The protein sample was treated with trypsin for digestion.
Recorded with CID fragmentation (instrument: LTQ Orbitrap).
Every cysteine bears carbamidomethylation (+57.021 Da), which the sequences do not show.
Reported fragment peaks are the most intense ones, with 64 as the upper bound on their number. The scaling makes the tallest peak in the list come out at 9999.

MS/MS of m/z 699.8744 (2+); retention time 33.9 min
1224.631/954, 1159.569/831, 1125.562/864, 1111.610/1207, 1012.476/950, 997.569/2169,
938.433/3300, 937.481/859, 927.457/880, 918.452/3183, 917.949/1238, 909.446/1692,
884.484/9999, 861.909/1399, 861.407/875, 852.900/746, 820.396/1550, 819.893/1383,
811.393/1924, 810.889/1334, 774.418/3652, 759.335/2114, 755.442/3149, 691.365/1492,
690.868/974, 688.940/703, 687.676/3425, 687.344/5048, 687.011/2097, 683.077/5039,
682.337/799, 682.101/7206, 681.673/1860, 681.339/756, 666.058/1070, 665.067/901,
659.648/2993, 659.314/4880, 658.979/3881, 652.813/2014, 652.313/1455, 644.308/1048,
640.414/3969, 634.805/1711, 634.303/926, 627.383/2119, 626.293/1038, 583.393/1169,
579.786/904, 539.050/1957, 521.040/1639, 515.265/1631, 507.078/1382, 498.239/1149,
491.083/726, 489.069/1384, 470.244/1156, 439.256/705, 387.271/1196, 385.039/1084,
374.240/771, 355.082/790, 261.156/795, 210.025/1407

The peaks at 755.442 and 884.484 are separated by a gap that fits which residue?
gap=129.042; residue=glutamate (E); residue mass=129.043

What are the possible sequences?
VGMNIEDGPVLVR
Posterior probability: 99%

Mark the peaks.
{"y3": 387.271, "b5-NH3": 498.239, "b5": 515.265, "y5": 583.393, "b6-H2O": 626.293, "y6": 640.414, "b6": 644.308, "precursor-H2O++": 690.868, "precursor-NH3++": 691.365, "y7": 755.442, "b7": 759.335, "y8": 884.484, "y9": 997.569, "b10": 1012.476, "y10": 1111.610, "b11": 1125.562, "b12": 1224.631}

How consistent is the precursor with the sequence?
Against the calculated m/z of 699.8741, the error is +0.4 ppm.

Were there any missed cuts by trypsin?
None were missed.

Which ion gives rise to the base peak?
m/z 884.484, ion y8, the last 8 residues (EDGPVLVR), charge 1+.

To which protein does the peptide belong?
Quinone oxidoreductase (AS572_09500, A0AAP8CPF2), residues 160 to 172 (shared; other genes: 9).